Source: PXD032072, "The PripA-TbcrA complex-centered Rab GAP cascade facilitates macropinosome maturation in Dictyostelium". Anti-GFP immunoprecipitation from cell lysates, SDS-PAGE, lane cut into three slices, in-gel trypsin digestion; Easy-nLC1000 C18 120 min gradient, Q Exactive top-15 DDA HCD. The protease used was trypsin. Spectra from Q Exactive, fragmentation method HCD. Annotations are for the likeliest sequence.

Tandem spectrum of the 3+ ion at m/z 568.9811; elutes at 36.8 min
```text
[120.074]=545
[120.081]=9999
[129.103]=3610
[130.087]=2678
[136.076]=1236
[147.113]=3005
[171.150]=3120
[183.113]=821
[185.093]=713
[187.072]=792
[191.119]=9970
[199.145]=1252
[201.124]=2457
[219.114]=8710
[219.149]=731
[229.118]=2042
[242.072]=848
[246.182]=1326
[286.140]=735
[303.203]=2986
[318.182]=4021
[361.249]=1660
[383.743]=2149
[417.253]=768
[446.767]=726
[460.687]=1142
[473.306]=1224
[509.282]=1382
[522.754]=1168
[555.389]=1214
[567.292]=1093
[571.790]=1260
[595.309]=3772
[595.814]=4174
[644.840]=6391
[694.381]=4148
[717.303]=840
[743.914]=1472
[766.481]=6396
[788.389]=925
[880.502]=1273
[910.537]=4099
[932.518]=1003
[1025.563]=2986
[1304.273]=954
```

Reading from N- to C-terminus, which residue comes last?
Lysine [K].

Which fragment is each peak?
* 147.113 = y_1
* 246.182 = y_2
* 303.203 = y_3
* 473.306 = y_5
* 880.502 = y_9
* 509.282 = y_10²⁺
* 595.309 = y_12²⁺
* 644.840 = y_13²⁺
* 694.381 = y_14²⁺
* 743.914 = y_15²⁺
* 219.114 = b_2
* 318.182 = b_3
* 417.253 = b_4
* 129.103 = y_1-H2O
* 130.087 = y_1-NH3
* 191.119 = a_2
* 171.150 = internal VV-CO
* 199.145 = internal VV
* 120.081 = F immonium
* 595.814 = y_12²⁺ M+1

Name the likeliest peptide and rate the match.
{"AFVVVGDHNGHVGLGVK": "99%"}

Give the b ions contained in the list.
b2, b3 and b4.